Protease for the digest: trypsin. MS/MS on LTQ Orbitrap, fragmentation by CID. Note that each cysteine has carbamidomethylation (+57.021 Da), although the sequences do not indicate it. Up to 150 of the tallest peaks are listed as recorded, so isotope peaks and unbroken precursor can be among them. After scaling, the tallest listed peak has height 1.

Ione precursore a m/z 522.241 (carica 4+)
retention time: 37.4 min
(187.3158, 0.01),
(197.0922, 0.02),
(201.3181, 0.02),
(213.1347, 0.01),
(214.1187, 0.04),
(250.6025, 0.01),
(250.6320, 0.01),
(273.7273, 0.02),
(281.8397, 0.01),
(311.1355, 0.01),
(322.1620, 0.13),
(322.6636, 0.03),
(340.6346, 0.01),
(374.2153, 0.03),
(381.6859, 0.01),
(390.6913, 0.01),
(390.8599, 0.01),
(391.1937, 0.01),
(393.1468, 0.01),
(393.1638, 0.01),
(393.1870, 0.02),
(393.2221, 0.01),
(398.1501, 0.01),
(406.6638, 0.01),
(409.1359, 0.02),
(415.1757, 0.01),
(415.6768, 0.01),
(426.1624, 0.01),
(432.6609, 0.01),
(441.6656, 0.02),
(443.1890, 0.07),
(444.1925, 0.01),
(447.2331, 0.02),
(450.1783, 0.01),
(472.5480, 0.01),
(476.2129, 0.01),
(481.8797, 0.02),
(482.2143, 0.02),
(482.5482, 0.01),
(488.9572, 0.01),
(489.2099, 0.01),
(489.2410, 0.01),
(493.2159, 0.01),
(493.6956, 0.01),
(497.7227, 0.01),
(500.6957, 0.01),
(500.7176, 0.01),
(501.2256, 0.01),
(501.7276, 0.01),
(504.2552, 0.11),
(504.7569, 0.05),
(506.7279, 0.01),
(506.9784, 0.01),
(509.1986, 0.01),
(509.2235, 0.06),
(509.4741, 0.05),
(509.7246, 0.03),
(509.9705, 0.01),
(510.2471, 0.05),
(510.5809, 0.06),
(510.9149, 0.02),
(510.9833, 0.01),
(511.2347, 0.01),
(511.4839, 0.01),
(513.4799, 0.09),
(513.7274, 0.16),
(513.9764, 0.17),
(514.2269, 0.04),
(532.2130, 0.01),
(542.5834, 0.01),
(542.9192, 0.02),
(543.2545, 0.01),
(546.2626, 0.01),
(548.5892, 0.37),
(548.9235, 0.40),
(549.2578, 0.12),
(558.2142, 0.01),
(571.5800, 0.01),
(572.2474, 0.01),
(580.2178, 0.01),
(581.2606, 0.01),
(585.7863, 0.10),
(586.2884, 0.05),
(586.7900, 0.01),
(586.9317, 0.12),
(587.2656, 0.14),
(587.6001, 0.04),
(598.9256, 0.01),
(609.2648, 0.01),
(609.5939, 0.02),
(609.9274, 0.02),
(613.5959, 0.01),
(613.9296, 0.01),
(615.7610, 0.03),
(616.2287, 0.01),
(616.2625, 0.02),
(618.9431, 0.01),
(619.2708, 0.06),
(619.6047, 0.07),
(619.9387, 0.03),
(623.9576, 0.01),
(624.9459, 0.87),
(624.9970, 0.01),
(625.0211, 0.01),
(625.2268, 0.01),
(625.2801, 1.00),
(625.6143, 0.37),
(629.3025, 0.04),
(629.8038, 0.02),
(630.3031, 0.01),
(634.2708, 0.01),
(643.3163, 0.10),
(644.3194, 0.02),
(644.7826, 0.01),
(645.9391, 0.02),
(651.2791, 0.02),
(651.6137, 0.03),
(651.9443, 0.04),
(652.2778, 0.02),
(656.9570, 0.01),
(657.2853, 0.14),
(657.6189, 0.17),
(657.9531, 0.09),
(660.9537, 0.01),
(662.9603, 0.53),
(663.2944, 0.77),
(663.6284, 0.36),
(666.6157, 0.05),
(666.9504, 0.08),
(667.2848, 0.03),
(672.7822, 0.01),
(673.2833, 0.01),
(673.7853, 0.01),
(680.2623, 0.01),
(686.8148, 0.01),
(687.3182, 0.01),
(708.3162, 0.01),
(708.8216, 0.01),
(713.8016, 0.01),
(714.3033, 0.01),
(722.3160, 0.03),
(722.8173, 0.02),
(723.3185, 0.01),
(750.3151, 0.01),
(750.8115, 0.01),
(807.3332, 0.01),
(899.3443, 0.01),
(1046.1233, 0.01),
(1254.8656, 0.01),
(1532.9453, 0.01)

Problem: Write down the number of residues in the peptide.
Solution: Number of residues: 18.

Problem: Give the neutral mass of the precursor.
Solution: The neutral mass is 2084.935 Da, from (m/z − 1.00728) × 4.

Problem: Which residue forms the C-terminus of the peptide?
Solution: Arginine, symbol R.

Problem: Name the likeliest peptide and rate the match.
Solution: VNNDDRDSYNLHPGDAQR (confidence 0.99)

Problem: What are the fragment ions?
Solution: y16 3+ (624.9459), y17 3+ iso1 (663.2944), y17 3+ (662.9603), y14 3+ iso1 (548.9235), y14 3+ (548.5892), y17 3+ iso2 (663.6284), y15 3+ iso1 (587.2656), y6 2+ (322.1620), y14 3+ iso2 (549.2578), y15 3+ (586.9317), y9 2+ (504.2552), y6 (643.3163), y10 2+ (585.7863), b4 (443.1890), y13 3+ iso1 (510.5809), y10 2+ iso1 (586.2884), y9 2+ iso1 (504.7569), y13 3+ (510.2471), y15 3+ iso2 (587.6001), b2 (214.1187), y11 2+ (629.3025), y6 2+ iso1 (322.6636), b12 2+ (722.3160), y3 (374.2153), b12 2+ iso1 (722.8173), b2-NH3 (197.0922), y11 2+ iso1 (629.8038), y6 iso1 (644.3194), y8 2+ (447.2331), y13 3+ iso2 (510.9149), b12 3+ iso1 (482.2143), b12 3+ (481.8797), b4-NH3 (426.1624), b4 iso1 (444.1925), y5 (546.2626), y12 2+ (686.8148), b12 2+ iso2 (723.3185), y10 2+ iso2 (586.7900), y4 (489.2410), b12-NH3 2+ (713.8016), y10 3+ (390.8599), b8-NH3 2+ (450.1783), y7 2+ (390.6913), b15 3+ (571.5800), y12 2+ iso1 (687.3182), b7 2+ (415.1757), b12-NH3 2+ iso1 (714.3033), b11-H2O 2+ (644.7826), b7-NH3 2+ (406.6638), y7-H2O 2+ (381.6859), y10 3+ iso1 (391.1937), b7 2+ iso1 (415.6768), y11 2+ iso2 (630.3031), b3-NH3 (311.1355), b12 3+ iso2 (482.5482), b8-NH3 (899.3443), b5 (558.2142)